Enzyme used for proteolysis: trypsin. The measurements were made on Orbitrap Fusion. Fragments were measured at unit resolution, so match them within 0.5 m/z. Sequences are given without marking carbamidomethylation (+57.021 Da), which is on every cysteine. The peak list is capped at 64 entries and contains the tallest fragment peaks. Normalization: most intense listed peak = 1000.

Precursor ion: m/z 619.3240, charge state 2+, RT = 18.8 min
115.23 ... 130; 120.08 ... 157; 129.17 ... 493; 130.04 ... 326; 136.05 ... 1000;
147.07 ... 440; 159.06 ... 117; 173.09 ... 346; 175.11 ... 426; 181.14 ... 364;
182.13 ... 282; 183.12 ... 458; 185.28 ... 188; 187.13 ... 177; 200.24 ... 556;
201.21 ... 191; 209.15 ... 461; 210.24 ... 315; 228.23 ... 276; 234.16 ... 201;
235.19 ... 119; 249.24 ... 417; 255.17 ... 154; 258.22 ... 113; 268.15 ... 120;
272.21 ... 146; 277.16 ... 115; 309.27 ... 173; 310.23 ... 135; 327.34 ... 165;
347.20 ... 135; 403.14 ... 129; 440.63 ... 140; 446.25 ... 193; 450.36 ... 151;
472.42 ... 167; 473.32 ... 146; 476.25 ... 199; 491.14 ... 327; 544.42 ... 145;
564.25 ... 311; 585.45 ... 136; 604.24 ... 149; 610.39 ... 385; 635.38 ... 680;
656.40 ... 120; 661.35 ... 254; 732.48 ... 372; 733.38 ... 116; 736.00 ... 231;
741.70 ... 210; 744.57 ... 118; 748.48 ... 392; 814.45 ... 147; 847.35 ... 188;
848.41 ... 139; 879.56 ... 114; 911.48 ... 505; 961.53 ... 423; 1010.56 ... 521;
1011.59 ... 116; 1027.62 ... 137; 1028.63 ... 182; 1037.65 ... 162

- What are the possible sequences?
    QVVYIANSESK [0.99]

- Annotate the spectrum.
  147.07 = y1, 234.16 = y2, 450.36 = y4, 564.25 = y5, 635.38 = y6, 748.48 = y7, 911.48 = y8, 1010.56 = y9, 228.23 = b2, 327.34 = b3, 129.17 = y1-H2O, 309.27 = b3-H2O, 585.45 = b5-H2O, 656.40 = b6-H2O, 200.24 = a2, 610.39 = parent-H2O++, 136.05 = immonium Y, 1011.59 = y9 iso1

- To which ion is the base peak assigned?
  m/z: 136.05 | Ion: immonium Y | Description: the immonium ion of tyrosine

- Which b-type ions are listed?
  b2 and b3.